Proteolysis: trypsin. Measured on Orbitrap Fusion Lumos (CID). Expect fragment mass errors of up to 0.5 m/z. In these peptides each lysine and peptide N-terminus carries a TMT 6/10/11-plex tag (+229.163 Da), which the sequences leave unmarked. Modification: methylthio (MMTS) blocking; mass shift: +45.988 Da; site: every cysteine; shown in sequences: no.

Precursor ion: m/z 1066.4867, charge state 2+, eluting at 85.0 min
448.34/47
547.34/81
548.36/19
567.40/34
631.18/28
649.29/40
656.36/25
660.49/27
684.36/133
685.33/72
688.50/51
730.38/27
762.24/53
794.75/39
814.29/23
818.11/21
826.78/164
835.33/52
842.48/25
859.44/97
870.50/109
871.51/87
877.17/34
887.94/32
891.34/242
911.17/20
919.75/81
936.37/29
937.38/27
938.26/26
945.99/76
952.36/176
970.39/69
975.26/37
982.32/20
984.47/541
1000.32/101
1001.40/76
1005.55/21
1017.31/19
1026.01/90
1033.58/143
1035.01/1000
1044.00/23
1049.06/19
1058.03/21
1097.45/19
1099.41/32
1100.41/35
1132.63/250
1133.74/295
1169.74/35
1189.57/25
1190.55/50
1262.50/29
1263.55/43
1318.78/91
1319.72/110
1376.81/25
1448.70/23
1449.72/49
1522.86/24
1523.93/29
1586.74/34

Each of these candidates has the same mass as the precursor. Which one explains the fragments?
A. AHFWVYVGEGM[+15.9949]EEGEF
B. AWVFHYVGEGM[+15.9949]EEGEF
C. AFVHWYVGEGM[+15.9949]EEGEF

C

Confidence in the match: 99%
Labelled peaks:
- y7, 814.29
- y9, 1000.32
- y10, 1099.41
- y11, 1262.50
- y12, 1448.70
- b2, 448.34
- b3, 547.34
- b4, 684.36
- b5, 870.50
- b6, 1033.58
- b7, 1132.63
- b8, 1189.57
- b9, 1318.78
- b11, 1522.86
- b14^2+, 919.75
- y9-18, 982.32
- a4, 656.36
- a5, 842.48
- a6, 1005.55
- b3 isotope, 548.36
- b4 isotope, 685.33
- y9 isotope, 1001.40
- b11 isotope, 1523.93